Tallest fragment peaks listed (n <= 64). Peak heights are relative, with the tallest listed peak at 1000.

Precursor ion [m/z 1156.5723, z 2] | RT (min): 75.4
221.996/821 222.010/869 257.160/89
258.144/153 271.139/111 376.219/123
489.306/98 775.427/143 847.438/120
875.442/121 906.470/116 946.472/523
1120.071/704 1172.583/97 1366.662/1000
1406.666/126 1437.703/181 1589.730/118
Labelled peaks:
376.219 y3
489.306 y4
775.427 y7
906.470 y8
1366.662 y12
1437.703 y13
875.442 b8
946.472 b9
1172.583 b11
1406.666 b13
257.160 y2-H2O
258.144 y2-NH3
Top candidate: VLGTFGYHAPEYAMTGQLTQK, probability 90%
Mods: none; Calculated monoisotopic mass: 2311.1307 Da; Precursor mass error: -0.3 ppm; Precursor neutral mass: 2311.130 Da; Order not shown by the fragments: V1-H8, P10-E11, Y12-A13, T15-Q17, T19-K21

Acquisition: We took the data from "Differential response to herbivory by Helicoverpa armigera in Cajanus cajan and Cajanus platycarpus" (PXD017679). The sample was prepared from Cajanus cajan. Conditions of this sample: material: leaf. Enzymatic digestion was performed using trypsin. Mass spectrometer used: Q Exactive HF.